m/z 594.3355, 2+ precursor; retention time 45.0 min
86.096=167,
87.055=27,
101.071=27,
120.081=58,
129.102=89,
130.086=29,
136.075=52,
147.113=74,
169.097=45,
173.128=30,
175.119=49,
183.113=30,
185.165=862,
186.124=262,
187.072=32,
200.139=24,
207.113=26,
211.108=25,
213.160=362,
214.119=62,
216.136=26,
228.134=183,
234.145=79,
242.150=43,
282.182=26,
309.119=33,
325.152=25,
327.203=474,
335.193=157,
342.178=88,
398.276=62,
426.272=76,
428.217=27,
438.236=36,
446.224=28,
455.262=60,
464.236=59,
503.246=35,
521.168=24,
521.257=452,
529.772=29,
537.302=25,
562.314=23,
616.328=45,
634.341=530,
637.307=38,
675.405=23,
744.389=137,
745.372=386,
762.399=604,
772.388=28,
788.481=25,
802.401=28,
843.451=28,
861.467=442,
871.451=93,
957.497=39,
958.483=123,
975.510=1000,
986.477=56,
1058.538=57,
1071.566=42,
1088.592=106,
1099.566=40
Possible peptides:
1) VLNVQLGETSK [near certain, 99%]
PTMs: none
Formula: C51H90N14O18
Calculated mass: 1186.6558 Da
Matched intensity: 89%
Source protein: Protein RETICULATA-RELATED 1, chloroplastic (KIW84_056920, A0A9D5ALS9)
Protein positions: 432-442
Taxon: Pisum sativum
Measured neutral mass: 1186.656 Da
Ion assignments: 86.096 (imm. L/I), 87.055 (imm. N), 101.071 (imm. Q), 129.102 (y1-H2O), 130.086 (y1-NH3), 147.113 (y1), 185.165 (a2), 186.124 (int(NV-CO)), 187.072 (int(GE)), 200.139 (int(LN-CO)), 213.160 (b2), 214.119 (int(NV)), 216.136 (y2-H2O), 228.134 (int(LN)), 234.145 (y2), 242.150 (int(QL)), 327.203 (b3), 335.193 (y3), 342.178 (int(NVQ)), 398.276 (a4), 426.272 (b4), 428.217 (int(QLGE)), 446.224 (y4-H2O), 455.262 (int(LNVQ)), 464.236 (y4), 503.246 (y5-H2O), 521.257 (y5), 537.302 (b5-NH3), 616.328 (y6-H2O), 634.341 (y6), 744.389 (y7-H2O), 745.372 (y7-NH3), 762.399 (y7), 843.451 (y8-H2O), 861.467 (y8), 957.497 (y9-H2O), 958.483 (y9-NH3), 975.510 (y9), 1071.566 (y10-NH3), 1088.592 (y10)

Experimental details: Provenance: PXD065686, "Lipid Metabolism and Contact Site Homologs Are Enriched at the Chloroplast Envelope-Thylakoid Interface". Source species: Lathyrus oleraceus. Experimental condition: material: chloroplast membrane fraction; extract: sucrose gradient membrane fraction, in-gel tryptic digest. The protease here was trypsin. Source instrument: Orbitrap Eclipse.